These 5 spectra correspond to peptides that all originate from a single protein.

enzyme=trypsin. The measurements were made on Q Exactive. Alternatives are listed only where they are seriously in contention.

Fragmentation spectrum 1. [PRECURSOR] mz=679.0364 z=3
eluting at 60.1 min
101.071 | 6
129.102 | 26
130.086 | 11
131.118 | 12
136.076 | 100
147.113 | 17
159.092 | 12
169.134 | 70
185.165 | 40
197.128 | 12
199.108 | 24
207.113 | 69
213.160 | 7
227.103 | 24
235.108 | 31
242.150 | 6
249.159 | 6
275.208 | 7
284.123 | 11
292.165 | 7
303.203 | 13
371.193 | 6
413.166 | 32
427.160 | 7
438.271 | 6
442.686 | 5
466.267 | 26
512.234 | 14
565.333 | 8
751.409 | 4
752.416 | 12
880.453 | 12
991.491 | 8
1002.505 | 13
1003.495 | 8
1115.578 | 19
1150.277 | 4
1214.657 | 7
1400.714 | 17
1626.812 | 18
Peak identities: y1 +K (147.113), y2 +K (275.208), y3 +Y (438.271), y5 +QW (752.416), y7 +SY (1002.505), y8 +L (1115.578), y9 +V (1214.657), y11 +GE (1400.714), y13 +PE (1626.812), b2 +VL (213.160), y1-H2O (129.102), y1-NH3 (130.086), a2 (185.165), int. PEG (284.123), int. PEGE (413.166), int. PEGEV (512.234), immonium Q (101.071), immonium Y (136.076), immonium W (159.092)
Peptide call: VLPVPEGEVLSYQWYKK
Posterior probability: 99%
Could also be: none in contention
Likely also present: AYLQEWVYGVK/2 at m/z 678.35, with b2 (235.108), y3 (303.203), y4 (466.267), y5 (565.333), y6 (751.409), y7 (880.453)

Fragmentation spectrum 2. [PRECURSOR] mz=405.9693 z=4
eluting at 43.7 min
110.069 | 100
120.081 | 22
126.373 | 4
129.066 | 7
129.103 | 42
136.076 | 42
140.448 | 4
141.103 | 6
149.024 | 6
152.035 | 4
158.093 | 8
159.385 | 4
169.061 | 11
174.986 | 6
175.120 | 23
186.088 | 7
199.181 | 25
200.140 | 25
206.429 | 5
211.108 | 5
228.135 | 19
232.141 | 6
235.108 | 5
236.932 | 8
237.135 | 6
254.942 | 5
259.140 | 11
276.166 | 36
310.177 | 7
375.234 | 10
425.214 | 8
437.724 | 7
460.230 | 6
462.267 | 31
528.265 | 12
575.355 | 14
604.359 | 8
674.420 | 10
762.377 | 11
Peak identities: y1 +R (175.120), y2 +T (276.166), y3 +V (375.234), y4 +S (462.267), y5 +I (575.355), y6 +V (674.420), b2 +GQ (186.088), y2-NH3 (259.140), b2-NH3 (169.061), a2 (158.093), int. HV (237.135), immonium H (110.069), immonium F (120.081), immonium Y (136.076)
Peptide call: GQYKDFAHVISVTR
Posterior probability: 99%
Could also be: none in contention

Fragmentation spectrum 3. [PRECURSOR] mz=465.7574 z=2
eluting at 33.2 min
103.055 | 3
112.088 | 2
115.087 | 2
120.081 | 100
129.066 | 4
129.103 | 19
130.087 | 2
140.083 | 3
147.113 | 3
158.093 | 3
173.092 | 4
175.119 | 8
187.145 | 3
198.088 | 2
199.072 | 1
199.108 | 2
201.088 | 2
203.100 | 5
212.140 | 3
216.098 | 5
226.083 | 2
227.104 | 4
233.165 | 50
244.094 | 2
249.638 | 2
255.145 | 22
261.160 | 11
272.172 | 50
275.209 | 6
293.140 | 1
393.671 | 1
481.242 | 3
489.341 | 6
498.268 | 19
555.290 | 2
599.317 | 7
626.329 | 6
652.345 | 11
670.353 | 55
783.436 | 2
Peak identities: y1 +R (175.119), y2 +P (272.172), y4 +PE (498.268), y4++ (249.638), y5 +T (599.317), y6 +A (670.353), y7 +I (783.436), b2 +FI (261.160), y1-NH3 (158.093), y2-NH3 (255.145), y4-NH3 (481.242), y6-H2O (652.345), a2 (233.165), int. AT (173.092), int. TP (199.108), int. PE (227.104), immonium R-NH3 (112.088), immonium F (120.081)
Peptide call: FIATPEPR
Posterior probability: 99%
Could also be: none in contention

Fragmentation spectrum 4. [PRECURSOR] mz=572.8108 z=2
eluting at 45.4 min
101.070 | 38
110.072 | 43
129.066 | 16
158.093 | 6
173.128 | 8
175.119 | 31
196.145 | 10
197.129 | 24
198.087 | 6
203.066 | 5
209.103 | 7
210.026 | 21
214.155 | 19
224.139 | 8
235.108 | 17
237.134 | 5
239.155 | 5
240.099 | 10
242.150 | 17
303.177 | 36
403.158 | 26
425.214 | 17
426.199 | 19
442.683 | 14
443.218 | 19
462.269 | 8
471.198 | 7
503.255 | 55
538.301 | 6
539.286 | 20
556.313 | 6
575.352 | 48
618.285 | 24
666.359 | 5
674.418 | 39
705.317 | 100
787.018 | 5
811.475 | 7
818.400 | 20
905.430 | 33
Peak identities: y1 +R (175.119), y4 +SVT (462.269), y5 +I (575.352), y6 +V (674.418), y7 +H (811.475), b4 (471.198), y1-NH3 (158.093), a2 (235.108), immonium H (110.072)
Peptide call: DFAHVISVTR
Posterior probability: 99%
Could also be: none in contention
Likely also present: QISNLQQSISDAEQR/3 at m/z 572.96, with b2 (242.150), y2 (303.177), y4 (503.255), b5 (556.313), y5 (618.285), y6 (705.317), y7 (818.400), y8 (905.430)

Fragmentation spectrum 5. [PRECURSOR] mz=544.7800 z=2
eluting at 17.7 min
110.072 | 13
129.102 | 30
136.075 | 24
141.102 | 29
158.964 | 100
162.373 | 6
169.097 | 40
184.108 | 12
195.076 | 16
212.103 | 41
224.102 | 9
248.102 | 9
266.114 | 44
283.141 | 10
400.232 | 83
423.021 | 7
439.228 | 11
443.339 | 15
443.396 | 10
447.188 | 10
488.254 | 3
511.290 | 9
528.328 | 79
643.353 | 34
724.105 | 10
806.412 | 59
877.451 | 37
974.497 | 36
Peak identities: y4 (400.232), y5 +K (528.328), y6 +D (643.353), y7 +Y (806.412), y8 +A (877.451), y8++ (439.228), y9 +P (974.497), b2 +NP (212.103), b3 +A (283.141), y5-NH3 (511.290), b2-NH3 (195.076), b3-NH3 (266.114), a2 (184.108), int. PA-CO (141.102), int. PA (169.097), int. PAYD (447.188), immonium Y (136.075)
Peptide call: NPAYDKPAGR
Posterior probability: 99%
Could also be: none in contention

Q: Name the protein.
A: Ig-like domain-containing protein (HMPREF9195_00510, A0AA87TFS6, Treponema medium).

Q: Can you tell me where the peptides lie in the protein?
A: GQYKDFAHVISVTR (234-247), DFAHVISVTR (238-247), NPAYDKPAGR (566-575), VLPVPEGEVLSYQWYKK (632-648), FIATPEPR (859-866).

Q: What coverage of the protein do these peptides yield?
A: The coverage comes to 49 of 1146 residues, or 4%.